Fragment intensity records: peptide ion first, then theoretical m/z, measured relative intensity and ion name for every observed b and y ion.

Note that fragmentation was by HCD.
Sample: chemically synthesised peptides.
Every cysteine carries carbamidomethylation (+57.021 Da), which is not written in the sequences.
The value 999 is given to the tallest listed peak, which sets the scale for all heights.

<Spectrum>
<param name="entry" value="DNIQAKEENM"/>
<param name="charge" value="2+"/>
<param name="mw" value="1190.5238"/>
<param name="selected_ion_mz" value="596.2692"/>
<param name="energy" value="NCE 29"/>
<masses>150.058 230.077 264.101 343.161 393.144 425.192 464.722 471.220 481.734 521.744 542.257 650.281 670.352 721.319 799.394 849.377 928.437 962.461 1042.480</masses>
<heights>198 999 139 252 12 8 16 64 78 11 77 170 14 434 57 393 150 120 88</heights>
<ion>"y1" "b2" "y2" "b3" "y3" "y7^2" "b8^2" "b4" "y8^2" "b9^2" "b5" "y5" "b6" "y6" "b7" "y7" "b8" "y8" "b9"</ion>
</Spectrum>

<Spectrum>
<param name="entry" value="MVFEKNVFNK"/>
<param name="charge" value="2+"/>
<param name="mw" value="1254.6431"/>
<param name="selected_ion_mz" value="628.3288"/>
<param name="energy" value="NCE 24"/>
<masses>147.113 231.116 261.156 378.185 408.224 439.740 507.227 507.293 513.274 562.809 621.336 635.322 749.430 848.433 878.473 995.502 1025.542 1109.545 1124.610</masses>
<heights>113 377 165 78 108 27 66 42 999 268 160 34 215 132 220 137 753 90 83</heights>
<ion>"y1" "b2" "y2" "b3" "y3" "y7^2" "b4" "y4" "y8^2" "y9^2" "y5" "b5" "y6" "b7" "y7" "b8" "y8" "b9" "y9"</ion>
</Spectrum>

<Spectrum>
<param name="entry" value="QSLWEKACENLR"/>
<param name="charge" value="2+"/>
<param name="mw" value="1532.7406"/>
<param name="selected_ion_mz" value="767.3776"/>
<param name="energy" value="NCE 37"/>
<masses>175.119 216.098 288.203 329.182 402.246 445.729 510.251 515.261 531.289 603.290 644.304 659.832 691.319 703.348 762.356 890.451 1003.467 1019.494 1205.573 1318.657</masses>
<heights>257 318 67 342 199 137 31 51 135 114 30 41 381 40 999 886 27 921 635 151</heights>
<ion>"y1" "b2" "y2" "b3" "y3" "y7^2" "y8^2" "b4" "y4" "y9^2" "b5" "y10^2" "y5" "y11^2" "y6" "y7" "b8" "y8" "y9" "y10"</ion>
</Spectrum>

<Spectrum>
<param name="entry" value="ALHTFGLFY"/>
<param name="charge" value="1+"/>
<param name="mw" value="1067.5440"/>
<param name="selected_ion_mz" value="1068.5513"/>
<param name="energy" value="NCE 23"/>
<masses>322.187 329.150 423.235 499.255 570.303 627.325 646.324 740.409 747.371 884.430 887.477 997.514</masses>
<heights>141 7 255 6 225 242 27 976 83 297 999 10</heights>
<ion>"b3" "y2" "b4" "y4" "b5" "b6" "y5" "b7" "y6" "y7" "b8" "y8"</ion>
</Spectrum>

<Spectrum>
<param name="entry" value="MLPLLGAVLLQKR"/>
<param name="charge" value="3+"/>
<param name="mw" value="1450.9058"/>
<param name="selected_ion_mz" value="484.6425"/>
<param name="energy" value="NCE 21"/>
<masses>175.119 245.132 272.682 303.214 329.224 342.185 414.277 431.272 442.787 455.269 499.329 544.357 555.872 568.353 604.398 657.441 660.940 756.509 827.546 884.568 997.652</masses>
<heights>3 123 2 2 1 1 1 4 20 2 48 6 23 3 999 7 39 5 2 7 7</heights>
<ion>"y1" "b2" "y4^2" "y2" "y5^2" "b3" "y7^2" "y3" "y8^2" "b4" "y9^2" "y4" "y10^2" "b5" "y11^2" "y5" "y12^2" "y6" "y7" "y8" "y9"</ion>
</Spectrum>

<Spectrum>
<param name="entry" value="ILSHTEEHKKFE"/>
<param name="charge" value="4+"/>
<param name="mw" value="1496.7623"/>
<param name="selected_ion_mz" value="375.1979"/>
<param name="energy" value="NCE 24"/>
<masses>148.060 227.175 295.129 316.159 344.692 349.842 395.528 409.214 423.224 424.539 462.233 473.735 524.259 551.319 552.314 592.788 636.304 688.378 1047.510</masses>
<heights>54 11 40 15 140 56 407 36 53 529 999 14 188 58 23 200 285 11 13</heights>
<ion>"y1" "b2" "y2" "y7^3" "y5^2" "y8^3" "y9^3" "y6^2" "y3" "y10^3" "y11^3" "y7^2" "y8^2" "y4" "b5" "y9^2" "y10^2" "y5" "y8"</ion>
</Spectrum>

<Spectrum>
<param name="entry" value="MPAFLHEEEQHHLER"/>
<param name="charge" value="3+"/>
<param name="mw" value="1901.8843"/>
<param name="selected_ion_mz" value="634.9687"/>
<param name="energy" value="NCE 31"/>
<masses>175.119 229.101 277.656 300.138 304.162 346.185 410.215 417.246 447.206 474.736 539.257 554.305 560.290 603.779 672.308 675.301 691.363 728.850 743.830 800.372 802.384 819.422 837.903 864.894 886.429 948.465 1077.507 1206.550 1212.535 1343.609</masses>
<heights>238 87 116 225 89 93 23 191 70 28 33 377 35 173 999 28 195 437 23 30 574 89 798 63 874 95 155 157 24 78</heights>
<ion>"y1" "b2" "y4^2" "b3" "y2" "y5^2" "y6^2" "y3" "b4" "y7^2" "y8^2" "y4" "b5" "y9^2" "y10^2" "b11^2" "y5" "y11^2" "b12^2" "b13^2" "y12^2" "y6" "y13^2" "b14^2" "y14^2" "y7" "y8" "y9" "b10" "y10"</ion>
</Spectrum>